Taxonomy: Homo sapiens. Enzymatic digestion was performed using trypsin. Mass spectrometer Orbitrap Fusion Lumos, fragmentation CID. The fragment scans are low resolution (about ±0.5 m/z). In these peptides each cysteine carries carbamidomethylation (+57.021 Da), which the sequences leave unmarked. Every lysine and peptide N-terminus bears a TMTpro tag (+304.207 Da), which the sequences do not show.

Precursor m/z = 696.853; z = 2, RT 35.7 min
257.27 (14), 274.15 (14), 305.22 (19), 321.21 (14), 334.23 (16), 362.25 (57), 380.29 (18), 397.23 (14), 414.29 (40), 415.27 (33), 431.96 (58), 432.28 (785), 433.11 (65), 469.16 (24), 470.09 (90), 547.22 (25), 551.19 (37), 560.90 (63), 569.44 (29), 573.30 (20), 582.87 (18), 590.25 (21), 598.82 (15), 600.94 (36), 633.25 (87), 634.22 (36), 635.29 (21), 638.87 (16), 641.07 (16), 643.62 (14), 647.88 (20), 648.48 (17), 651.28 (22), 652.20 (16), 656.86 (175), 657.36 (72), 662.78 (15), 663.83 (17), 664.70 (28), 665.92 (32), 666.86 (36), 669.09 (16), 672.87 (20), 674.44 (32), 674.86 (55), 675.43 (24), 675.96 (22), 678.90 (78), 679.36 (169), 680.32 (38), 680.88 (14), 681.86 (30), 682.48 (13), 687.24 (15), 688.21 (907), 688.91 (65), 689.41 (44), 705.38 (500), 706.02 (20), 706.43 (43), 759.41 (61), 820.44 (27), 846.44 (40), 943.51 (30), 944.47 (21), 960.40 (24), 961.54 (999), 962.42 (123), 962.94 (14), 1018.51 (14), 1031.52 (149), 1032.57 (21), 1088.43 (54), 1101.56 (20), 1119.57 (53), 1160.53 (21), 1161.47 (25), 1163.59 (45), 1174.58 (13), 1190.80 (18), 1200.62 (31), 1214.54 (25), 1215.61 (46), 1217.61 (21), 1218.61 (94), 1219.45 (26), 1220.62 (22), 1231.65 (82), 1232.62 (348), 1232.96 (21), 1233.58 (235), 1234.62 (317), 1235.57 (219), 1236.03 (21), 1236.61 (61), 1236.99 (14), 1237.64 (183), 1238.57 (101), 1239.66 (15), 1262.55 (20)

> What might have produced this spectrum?
GPNDASDGTVR
Certainty: confident, 99%

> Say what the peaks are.
* 961.54 = b7+
* 688.21 = precursor-H2O++
* 432.28 = y4+
* 705.38 = y7+
* 1031.52 = y10+
* 962.42 = b7+ iso1
* 1218.61 = b10+
* 433.11 = y4+ iso1
* 759.41 = b5+
* 362.25 = b1+
* 1119.57 = b9+
* 414.29 = y4-H2O+
* 846.44 = b6+
* 1200.62 = b10-H2O+
* 943.51 = b7-H2O+
* 820.44 = y8+
* 1219.45 = b10+ iso1
* 547.22 = y5+
* 1032.57 = y10+ iso1
* 573.30 = b3+
* 1018.51 = b8+